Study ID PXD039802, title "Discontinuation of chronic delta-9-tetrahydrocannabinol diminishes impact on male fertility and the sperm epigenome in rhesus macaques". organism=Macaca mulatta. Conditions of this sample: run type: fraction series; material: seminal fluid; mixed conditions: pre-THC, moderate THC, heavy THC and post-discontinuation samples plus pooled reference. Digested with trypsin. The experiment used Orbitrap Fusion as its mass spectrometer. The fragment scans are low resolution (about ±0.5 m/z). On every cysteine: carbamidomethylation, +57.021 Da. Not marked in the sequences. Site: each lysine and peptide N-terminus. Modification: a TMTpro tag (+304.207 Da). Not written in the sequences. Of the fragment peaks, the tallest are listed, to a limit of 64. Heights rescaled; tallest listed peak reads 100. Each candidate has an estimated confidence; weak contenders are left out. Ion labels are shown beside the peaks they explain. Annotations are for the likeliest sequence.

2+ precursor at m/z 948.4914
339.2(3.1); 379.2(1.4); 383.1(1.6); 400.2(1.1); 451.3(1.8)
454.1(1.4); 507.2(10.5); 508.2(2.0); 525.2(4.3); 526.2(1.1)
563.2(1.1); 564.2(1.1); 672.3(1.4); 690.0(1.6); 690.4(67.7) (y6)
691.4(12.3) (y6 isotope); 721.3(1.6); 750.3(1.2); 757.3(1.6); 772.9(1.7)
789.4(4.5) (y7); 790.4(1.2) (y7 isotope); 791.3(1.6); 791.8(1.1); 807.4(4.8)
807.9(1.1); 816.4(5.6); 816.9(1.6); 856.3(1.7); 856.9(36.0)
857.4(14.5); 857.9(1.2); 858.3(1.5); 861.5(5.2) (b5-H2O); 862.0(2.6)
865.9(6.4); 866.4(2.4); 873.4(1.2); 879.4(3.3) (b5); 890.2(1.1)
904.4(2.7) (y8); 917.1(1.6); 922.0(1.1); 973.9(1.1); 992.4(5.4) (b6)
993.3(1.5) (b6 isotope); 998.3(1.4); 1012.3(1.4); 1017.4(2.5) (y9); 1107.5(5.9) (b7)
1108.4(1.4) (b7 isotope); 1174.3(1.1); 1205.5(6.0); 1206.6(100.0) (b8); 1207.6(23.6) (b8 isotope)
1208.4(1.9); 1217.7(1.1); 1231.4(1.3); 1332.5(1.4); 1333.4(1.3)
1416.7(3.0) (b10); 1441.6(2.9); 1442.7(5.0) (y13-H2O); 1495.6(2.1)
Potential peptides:
* MENAELDVPIQSVF 0.99
Monoisotopic mass: 1894.9671 Da
Precursor error: +0.6 ppm
Explained intensity: 62%
Cleavages seen: 5 of 13
Observed mass: 1894.968 Da